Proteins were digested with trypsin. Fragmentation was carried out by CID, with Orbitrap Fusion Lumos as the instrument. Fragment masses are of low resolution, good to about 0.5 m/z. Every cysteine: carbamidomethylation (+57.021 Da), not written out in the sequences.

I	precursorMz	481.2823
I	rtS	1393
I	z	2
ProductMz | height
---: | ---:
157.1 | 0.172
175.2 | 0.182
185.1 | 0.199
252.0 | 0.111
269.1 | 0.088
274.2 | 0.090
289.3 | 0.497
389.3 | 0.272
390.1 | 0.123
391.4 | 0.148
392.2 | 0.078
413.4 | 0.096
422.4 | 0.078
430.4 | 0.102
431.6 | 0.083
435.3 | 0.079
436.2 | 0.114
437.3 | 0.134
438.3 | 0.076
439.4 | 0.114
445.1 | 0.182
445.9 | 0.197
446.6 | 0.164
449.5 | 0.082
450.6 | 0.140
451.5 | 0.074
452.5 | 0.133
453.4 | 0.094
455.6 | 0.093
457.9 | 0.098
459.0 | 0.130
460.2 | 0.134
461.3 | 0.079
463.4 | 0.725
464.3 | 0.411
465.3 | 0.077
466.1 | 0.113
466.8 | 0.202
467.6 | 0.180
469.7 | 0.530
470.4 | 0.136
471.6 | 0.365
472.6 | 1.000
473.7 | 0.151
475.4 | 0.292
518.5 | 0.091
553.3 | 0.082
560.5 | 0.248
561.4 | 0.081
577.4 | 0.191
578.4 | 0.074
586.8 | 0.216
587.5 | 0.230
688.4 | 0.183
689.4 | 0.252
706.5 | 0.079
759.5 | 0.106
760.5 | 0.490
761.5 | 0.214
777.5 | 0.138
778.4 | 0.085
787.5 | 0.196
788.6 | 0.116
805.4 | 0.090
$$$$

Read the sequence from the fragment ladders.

The precursor ion (m/z 481.2823, charge 2+) has a neutral mass of 960.550 Da.

Start at 19.018 (water plus a proton) and follow the y series from the C-terminus:
y1 175.2: +156.2 = R
y2 274.2: +99.0 = V
y3 430.4: +156.2 = R
y4 577.4: +147.0 = F
y5 706.5: +129.1 = E
y6 777.5: +71.0 = A
Mass difference, last y ion to MH+: 184.1 = a gap that fits A + L/I, or P + S (order open)

Stepping through the b ions from the N-terminus, beginning from a proton (1.007):
b2 185.1: +184.1 = a gap that fits A + L/I, or P + S (order open)
b(n) 688.4: +503.3 = an open gap
b(n) 787.5: +99.1 = V
Subtract the last b ion from the whole peptide (MH+, less water): 156.0 = R

The steps fix <184.1>AEFRVR, where a mass stands for residues that they leave open.

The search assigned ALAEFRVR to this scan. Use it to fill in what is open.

The gap of 184.1 is AL, calculated 184.121.
Total: 960.550 Da calculated, 960.550 Da from the precursor.

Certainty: 0.99
Identified fragments: 175.2: y1+ | 274.2: y2+ | 430.4: y3+ | 577.4: y4+ | 289.3: y4++ | 706.5: y5+ | 777.5: y6+ | 389.3: y6++ | 445.9: y7++ | 185.1: b2+ | 688.4: b6+ | 787.5: b7+ | 689.4: y5-NH3+ | 760.5: y6-NH3+ | 157.1: y1-H2O+ or a2+ | 472.6: p-H2O++ | 578.4: y4+ 13C | 761.5: y6-NH3+ 13C | 778.4: y6+ 13C | 788.6: b7+ 13C